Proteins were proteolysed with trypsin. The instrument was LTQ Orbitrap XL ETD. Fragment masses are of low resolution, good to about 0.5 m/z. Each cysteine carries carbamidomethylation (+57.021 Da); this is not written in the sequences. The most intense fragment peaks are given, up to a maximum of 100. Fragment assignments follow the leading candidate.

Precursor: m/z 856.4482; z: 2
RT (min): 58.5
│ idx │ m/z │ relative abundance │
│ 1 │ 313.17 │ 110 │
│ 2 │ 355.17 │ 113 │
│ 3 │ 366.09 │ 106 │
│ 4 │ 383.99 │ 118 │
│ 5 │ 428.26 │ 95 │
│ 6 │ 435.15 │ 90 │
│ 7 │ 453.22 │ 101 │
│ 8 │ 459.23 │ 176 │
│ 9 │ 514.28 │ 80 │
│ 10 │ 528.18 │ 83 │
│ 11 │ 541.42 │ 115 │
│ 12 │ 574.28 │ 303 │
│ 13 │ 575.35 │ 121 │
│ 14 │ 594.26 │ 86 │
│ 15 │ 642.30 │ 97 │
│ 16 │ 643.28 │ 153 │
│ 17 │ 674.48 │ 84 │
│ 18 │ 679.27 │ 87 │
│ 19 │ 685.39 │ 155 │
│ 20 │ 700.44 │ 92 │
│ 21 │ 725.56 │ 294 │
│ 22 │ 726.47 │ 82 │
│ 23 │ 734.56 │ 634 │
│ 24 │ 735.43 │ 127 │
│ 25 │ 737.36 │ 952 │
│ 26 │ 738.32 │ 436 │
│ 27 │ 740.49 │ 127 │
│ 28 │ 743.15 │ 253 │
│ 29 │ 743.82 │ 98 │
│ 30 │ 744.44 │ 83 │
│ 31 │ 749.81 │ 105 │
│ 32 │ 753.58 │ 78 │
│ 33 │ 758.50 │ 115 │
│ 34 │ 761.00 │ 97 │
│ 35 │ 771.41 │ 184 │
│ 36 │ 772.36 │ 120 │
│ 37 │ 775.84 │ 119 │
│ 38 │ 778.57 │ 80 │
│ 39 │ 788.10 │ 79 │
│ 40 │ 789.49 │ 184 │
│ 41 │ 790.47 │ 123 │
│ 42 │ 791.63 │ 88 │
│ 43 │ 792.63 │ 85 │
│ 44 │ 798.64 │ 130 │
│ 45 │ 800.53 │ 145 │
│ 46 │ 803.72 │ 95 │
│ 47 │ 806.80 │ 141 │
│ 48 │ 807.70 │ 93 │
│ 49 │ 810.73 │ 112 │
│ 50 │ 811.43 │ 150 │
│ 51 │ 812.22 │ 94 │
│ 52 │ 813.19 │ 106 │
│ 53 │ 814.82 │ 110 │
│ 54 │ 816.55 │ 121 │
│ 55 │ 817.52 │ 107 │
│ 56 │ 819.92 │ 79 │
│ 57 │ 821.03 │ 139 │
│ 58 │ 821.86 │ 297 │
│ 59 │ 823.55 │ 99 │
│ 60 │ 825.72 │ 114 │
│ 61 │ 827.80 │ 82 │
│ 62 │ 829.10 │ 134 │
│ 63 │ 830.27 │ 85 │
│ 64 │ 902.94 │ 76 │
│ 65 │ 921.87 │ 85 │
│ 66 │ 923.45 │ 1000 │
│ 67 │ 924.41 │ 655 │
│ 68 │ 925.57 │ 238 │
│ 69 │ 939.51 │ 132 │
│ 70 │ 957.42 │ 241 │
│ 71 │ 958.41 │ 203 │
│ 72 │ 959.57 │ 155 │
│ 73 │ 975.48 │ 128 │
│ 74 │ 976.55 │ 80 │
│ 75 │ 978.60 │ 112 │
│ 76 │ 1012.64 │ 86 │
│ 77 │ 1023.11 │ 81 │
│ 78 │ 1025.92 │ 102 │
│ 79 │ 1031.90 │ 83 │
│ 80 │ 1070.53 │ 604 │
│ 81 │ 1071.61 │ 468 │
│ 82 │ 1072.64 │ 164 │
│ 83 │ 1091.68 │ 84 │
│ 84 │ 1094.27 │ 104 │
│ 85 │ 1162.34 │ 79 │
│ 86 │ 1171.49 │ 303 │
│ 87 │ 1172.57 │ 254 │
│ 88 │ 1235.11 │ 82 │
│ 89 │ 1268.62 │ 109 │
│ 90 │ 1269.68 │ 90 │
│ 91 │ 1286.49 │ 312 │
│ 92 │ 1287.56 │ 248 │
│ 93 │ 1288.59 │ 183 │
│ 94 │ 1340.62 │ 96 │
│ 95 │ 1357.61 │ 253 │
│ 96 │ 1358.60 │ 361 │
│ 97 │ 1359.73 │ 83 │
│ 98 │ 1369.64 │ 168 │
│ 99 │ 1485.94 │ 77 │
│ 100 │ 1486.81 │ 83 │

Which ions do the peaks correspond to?
459.23 y5, 574.28 y6 +D, 737.36 y7 +Y, 923.45 y9 +SV, 1070.53 y10 +F, 1171.49 y11 +T, 1286.49 y12 +D, 1357.61 y13 +A, 679.27 y13^2, 355.17 b3 +LLQ, 642.30 b6 +ADT, 789.49 b7 +F, 975.48 b9 +SV, 313.17 y3-18, 1268.62 y12-18, 1340.62 y13-17, 734.56 y14-18^2, 771.41 b7-18, 957.42 b9-18, 575.35 y6 M+1, 738.32 y7 M+1, 924.41 y9 M+1, 976.55 b9 M+1, 1071.61 y10 M+1, 1172.57 y11 M+1, 1269.68 y12-18 M+1, 1287.56 y12 M+1

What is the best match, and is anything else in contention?
1. LLQADTFSVYDAGALK | high

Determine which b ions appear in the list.
b3, b6, b7 and b9.